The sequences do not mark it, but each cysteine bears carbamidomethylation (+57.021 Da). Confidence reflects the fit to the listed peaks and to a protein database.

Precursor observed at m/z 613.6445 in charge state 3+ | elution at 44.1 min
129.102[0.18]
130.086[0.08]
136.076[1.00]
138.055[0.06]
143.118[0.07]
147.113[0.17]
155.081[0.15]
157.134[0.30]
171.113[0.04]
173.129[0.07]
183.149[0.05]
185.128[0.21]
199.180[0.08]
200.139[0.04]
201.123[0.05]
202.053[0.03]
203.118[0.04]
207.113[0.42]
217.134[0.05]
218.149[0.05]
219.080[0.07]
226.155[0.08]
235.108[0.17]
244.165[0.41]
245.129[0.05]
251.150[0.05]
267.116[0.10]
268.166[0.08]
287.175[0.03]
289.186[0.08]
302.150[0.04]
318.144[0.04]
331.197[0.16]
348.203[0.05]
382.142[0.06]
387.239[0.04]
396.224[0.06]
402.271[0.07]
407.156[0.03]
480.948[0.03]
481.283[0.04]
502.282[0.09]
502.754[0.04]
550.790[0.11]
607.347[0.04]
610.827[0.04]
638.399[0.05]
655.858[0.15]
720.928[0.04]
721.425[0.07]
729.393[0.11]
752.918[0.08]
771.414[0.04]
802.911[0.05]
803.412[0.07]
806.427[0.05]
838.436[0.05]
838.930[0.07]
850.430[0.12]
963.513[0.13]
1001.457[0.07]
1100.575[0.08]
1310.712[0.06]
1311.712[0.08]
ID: YAM[Oxidation]FPLHLNEYLSPK
Chance of being right: 99%
Other contenders: none close
PTMs: oxidation on M3
Monoisotopic mass: 1837.9073 Da
Intensity explained: 66%
Protein: Uroporphyrinogen decarboxylase (URO-D) domain-containing protein (TEPIRE1_0336, U4QIK4)
Position in protein: 264-278
Neutral mass: 1837.912 Da
Residues the ladder does not order: P5-L6, N9-E10, Y11-L12
Fragment annotation: y1 (147.113), y2 (244.165), y3 (331.197), y5 (607.347), y7 (850.430), y8 (963.513), y9 (1100.575), y9²⁺ (550.790), y11 (1310.712), y11²⁺ (655.858), y12²⁺ (729.393), y13²⁺ (802.911), y14²⁺ (838.436), b2 (235.108), b3 (382.142), y1-H2O (129.102), y1-NH3 (130.086), y2-H2O (226.155), y14-CH4SO²⁺ (806.427), b3-CH4SO (318.144), a2 (207.113), internal LS-CO (173.129), internal LS (201.123), internal FP-CO (217.134), internal AM[Oxidation] (219.080), internal FP (245.129), internal LH (251.150), internal PLH (348.203), internal NEY (407.156), imm Y (136.076), y13²⁺ iso1 (803.412), y14²⁺ iso1 (838.930), y11 iso1 (1311.712)

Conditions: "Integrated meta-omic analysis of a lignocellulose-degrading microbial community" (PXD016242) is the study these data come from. Recorded for this sample: organism: SEM1b microbial consortium (Ruminiclostridium thermocellum, Coprothermobacter proteolyticus, Methanothermobacter thermautotrophicus and others); material: cells from culture; medium: spruce cellulose medium; time: 23 h. Digested with trypsin. Data were collected with HCD fragmentation on Q Exactive.